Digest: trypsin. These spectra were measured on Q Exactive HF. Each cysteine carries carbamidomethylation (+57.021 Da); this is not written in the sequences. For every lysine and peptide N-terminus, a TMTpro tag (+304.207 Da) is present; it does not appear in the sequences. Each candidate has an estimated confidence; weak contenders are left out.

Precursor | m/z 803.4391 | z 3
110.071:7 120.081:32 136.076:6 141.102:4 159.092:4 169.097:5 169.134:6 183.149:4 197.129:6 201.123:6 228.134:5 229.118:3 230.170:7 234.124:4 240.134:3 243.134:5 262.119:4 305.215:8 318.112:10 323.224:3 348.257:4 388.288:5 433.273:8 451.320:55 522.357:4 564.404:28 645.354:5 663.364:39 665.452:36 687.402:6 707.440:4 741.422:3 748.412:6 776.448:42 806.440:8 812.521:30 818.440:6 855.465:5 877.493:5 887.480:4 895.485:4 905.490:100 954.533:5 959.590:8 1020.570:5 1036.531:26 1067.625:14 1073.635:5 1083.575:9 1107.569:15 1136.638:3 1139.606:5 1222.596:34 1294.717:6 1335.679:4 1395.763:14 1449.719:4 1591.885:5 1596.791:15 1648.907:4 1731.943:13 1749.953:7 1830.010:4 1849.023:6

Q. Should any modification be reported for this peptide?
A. No modifications to list.

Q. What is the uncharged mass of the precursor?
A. 2407.295 Da, obtained as 3 × (m/z − 1.00728).

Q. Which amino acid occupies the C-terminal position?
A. Lysine, i.e. K.

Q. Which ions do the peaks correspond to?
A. 905.490 = b5; 451.320 = y1; 776.448 = b4; 663.364 = b3; 665.452 = y3; 1222.596 = b8; 120.081 = immonium F; 812.521 = y4; 564.404 = y2; 1036.531 = b6; 1107.569 = b7; 1596.791 = b11; 318.112 = int MAD; 305.215 = tag ion; 433.273 = b1; 959.590 = y5; 201.123 = int DL-CO; 243.134 = int EL; 1073.635 = y6; 645.354 = b3-H2O; 877.493 = a5; 228.134 = int LN; 1449.719 = b10; 234.124 = int NF-CO; 887.480 = b5-H2O; 1335.679 = b9; 262.119 = int NF; 229.118 = int DL

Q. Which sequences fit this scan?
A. QTELEMADLNFFTLK
Conf.: 0.99
Other contenders: -

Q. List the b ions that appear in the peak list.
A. b1, b3, b4, b5, b6, b7, b8, b9, b10 and b11.